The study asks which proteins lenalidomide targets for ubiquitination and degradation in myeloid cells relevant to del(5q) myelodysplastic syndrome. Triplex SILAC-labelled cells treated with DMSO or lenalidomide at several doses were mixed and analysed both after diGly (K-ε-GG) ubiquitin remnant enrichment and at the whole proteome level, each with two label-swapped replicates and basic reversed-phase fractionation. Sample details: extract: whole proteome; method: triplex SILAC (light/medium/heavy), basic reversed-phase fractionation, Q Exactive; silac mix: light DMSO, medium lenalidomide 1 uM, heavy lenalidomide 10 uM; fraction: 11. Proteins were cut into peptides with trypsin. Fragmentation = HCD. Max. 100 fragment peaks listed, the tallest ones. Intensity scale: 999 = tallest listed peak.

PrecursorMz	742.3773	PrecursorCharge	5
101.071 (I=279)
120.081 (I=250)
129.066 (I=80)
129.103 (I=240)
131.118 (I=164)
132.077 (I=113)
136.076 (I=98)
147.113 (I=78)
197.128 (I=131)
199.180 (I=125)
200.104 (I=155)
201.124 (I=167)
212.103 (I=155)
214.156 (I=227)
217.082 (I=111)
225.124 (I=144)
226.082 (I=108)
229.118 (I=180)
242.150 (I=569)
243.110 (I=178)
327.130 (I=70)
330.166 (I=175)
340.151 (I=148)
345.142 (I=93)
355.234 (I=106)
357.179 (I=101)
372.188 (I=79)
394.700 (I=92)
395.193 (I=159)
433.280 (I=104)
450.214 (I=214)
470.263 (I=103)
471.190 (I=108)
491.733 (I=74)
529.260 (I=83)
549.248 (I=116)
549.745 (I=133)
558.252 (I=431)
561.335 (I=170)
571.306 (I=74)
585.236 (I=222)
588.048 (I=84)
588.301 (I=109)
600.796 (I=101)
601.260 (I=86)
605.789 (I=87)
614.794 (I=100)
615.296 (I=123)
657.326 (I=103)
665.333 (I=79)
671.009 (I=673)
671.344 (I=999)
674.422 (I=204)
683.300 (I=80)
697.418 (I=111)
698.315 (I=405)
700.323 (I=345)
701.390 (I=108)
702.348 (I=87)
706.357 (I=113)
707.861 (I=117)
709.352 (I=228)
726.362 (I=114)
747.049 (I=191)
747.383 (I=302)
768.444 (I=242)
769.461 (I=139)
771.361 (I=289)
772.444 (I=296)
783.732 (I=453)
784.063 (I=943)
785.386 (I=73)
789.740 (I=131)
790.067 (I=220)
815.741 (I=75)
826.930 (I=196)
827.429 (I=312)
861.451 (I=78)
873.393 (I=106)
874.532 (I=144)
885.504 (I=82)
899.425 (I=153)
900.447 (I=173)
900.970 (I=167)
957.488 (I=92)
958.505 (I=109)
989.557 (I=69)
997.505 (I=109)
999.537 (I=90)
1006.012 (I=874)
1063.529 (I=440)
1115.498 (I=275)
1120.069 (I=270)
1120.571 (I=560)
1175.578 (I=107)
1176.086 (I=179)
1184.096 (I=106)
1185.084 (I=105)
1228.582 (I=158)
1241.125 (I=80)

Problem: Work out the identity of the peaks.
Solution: 147.113 -> y1 | 433.280 -> y4 | 561.335 -> y5 | 674.422 -> y6 | 874.532 -> y8 | 989.557 -> y9 | 826.930 -> y15 2+ | 957.488 -> y17 2+ | 1006.012 -> y18 2+ | 671.009 -> y18 3+ | 1063.529 -> y19 2+ | 709.352 -> y19 3+ | 1120.069 -> y20 2+ | 747.049 -> y20 3+ | 1184.096 -> y21 2+ | 789.740 -> y21 3+ | 827.429 -> y22 3+ | 243.110 -> b2 | 601.260 -> b5 | 700.323 -> b6 | 771.361 -> b7 | 899.425 -> b8 | 450.214 -> b8 2+ | 1115.498 -> b10 | 558.252 -> b10 2+ | 1228.582 -> b11 | 614.794 -> b11 2+ | 671.344 -> b12 2+ | 129.103 -> y1-H2O | 997.505 -> y18-NH3 2+ | 1175.578 -> y21-NH3 2+ | 226.082 -> b2-NH3 | 683.300 -> b6-NH3 | 491.733 -> b9-H2O 2+ | 549.248 -> b10-H2O 2+ | 549.745 -> b10-NH3 2+ | 605.789 -> b11-H2O 2+ | 726.362 -> b13-H2O 2+ | 200.104 -> int. AQ | 201.124 -> int. SL | 212.103 -> int. PN | 214.156 -> int. LQ-CO | 217.082 -> int. TD | 229.118 -> int. DL | 242.150 -> int. LQ | 327.130 -> int. DPN | 330.166 -> int. TDL | 345.142 -> int. QTD | 355.234 -> int. LLQ | 357.179 -> int. QID | 372.188 -> int. QKD | 470.263 -> int. DLLQ | 101.071 -> imm Q | 120.081 -> imm F | 615.296 -> b11 2+ M+1 | 747.383 -> y20 3+ M+1 | 1120.571 -> y20 2+ M+1 | 1176.086 -> y21-NH3 2+ M+1

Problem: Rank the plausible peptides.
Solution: NQKDDVAQTDLLQIDPNFGSKEDFDSLLQSAKK (99%)

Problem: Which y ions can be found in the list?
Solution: y1, y4, y5, y6, y8, y9, y15, y17, y18, y19, y20, y21 and y22.

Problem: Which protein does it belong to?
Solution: Amino acid transporter heavy chain SLC3A2 (SLC3A2, P08195), residues 267 to 299.